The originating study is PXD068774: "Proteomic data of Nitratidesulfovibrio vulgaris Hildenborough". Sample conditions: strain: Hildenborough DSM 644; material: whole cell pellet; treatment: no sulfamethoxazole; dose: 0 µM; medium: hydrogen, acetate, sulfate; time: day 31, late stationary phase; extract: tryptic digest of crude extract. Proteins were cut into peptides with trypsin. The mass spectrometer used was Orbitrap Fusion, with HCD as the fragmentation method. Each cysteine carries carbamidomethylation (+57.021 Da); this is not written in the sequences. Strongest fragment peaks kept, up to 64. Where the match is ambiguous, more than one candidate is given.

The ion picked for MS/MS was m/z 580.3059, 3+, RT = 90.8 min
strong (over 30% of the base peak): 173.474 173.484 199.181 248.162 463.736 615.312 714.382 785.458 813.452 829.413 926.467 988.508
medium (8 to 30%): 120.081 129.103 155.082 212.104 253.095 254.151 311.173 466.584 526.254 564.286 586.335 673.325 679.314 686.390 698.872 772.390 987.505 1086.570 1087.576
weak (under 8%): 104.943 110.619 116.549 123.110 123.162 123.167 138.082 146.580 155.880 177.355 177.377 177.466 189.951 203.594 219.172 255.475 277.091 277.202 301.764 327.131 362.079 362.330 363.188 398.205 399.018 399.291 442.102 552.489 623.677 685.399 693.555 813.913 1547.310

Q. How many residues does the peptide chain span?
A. Number of residues: 15.

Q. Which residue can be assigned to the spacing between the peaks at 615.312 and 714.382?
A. The residue matching the gap of 99.070 is valine (V), residue mass 99.068.

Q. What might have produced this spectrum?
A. LRSEEVVPGVFYDTK
Confidence in the match: 0.99

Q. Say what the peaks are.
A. b6 at 714.382; b5 at 615.312; y8 at 926.467; b7 at 813.452; a7 at 785.458; y2 at 248.162; y8++ at 463.736; y7 at 829.413; a6 at 686.390; y5 at 673.325; internal PGVFYD at 679.314; internal VPG at 254.151; y4 at 526.254; y1-H2O at 129.103; internal PGVFY at 564.286; imm. F at 120.081; y6 at 772.390; y3 at 363.188

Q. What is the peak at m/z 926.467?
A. m/z 926.467 corresponds to y8, i.e. the last 8 residues (PGVFYDTK), charge 1+.